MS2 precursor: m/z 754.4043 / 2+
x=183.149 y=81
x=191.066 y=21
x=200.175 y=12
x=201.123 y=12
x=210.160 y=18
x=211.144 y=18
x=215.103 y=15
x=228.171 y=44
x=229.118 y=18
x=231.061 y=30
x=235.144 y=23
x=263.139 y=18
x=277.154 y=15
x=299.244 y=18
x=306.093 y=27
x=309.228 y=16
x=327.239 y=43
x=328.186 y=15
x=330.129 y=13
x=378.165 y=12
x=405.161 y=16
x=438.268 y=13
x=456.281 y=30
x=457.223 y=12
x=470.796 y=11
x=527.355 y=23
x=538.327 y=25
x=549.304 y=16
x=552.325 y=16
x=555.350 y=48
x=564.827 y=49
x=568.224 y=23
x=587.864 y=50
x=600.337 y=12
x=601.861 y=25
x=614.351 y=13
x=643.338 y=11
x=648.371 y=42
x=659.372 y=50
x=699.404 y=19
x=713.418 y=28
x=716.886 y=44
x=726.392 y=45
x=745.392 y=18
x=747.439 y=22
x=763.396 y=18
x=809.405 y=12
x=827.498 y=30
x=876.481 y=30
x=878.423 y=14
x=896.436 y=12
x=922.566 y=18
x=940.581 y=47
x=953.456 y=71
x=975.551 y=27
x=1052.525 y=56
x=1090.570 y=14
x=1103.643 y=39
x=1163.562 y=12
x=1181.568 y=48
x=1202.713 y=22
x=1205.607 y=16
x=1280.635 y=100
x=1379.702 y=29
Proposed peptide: KVVEVGSKIYVDDG (confidence 99%)
Modified residues: none; Formula: C67H110N16O23; Theoretical neutral mass: 1506.7930 Da; Backbone bonds with an ion: 13 of 13; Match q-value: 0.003; From protein: Pyruvate kinase PKM (PKM, P14618); Taxon: Homo sapiens
Fragment ions:
x=183.149 y=81 <none>
x=191.066 y=21 <y2>
x=200.175 y=12 <a2>
x=201.123 y=12 <int. VE-CO>
x=210.160 y=18 <b2-H2O>
x=211.144 y=18 <b2-NH3>
x=215.103 y=15 <int. VD>
x=228.171 y=44 <b2>
x=229.118 y=18 <int. VE>
x=231.061 y=30 <int. DD>
x=235.144 y=23 <int. YV-CO>
x=263.139 y=18 <int. YV>
x=277.154 y=15 <int. IY>
x=299.244 y=18 <a3>
x=306.093 y=27 <y3>
x=309.228 y=16 <b3-H2O>
x=327.239 y=43 <b3>
x=328.186 y=15 <int. VVE>
x=330.129 y=13 <int. VDD>
x=378.165 y=12 <int. YVD>
x=405.161 y=16 <y4>
x=438.268 y=13 <b4-H2O>
x=456.281 y=30 <b4>
x=457.223 y=12 <none>
x=470.796 y=11 <b9++>
x=527.355 y=23 <a5>
x=538.327 y=25 <b5-NH3>
x=549.304 y=16 <none>
x=552.325 y=16 <b10++>
x=555.350 y=48 <b5>
x=564.827 y=49 <none>
x=568.224 y=23 <y5>
x=587.864 y=50 <none>
x=600.337 y=12 <none>
x=601.861 y=25 <b11++>
x=614.351 y=13 <none>
x=643.338 y=11 <none>
x=648.371 y=42 <none>
x=659.372 y=50 <b12++>
x=699.404 y=19 <b7>
x=713.418 y=28 <none>
x=716.886 y=44 <b13++>
x=726.392 y=45 <none>
x=745.392 y=18 <prec-H2O++>
x=747.439 y=22 <none>
x=763.396 y=18 <none>
x=809.405 y=12 <y7>
x=827.498 y=30 <b8>
x=876.481 y=30 <none>
x=878.423 y=14 <y8-H2O>
x=896.436 y=12 <y8>
x=922.566 y=18 <b9-H2O>
x=940.581 y=47 <b9>
x=953.456 y=71 <y9>
x=975.551 y=27 <none>
x=1052.525 y=56 <y10>
x=1090.570 y=14 <none>
x=1103.643 y=39 <b10>
x=1163.562 y=12 <y11-H2O>
x=1181.568 y=48 <y11>
x=1202.713 y=22 <b11>
x=1205.607 y=16 <none>
x=1280.635 y=100 <y12>
x=1379.702 y=29 <y13>

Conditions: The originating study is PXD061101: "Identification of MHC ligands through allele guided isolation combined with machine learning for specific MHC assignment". Taxon: Homo sapiens. The sample: strain: LP-1; material: cell line MHC class I immunopeptides; extract: 20% acetonitrile C18 elution. Enzyme field: none; sample not digested. Measured on Q Exactive (HCD).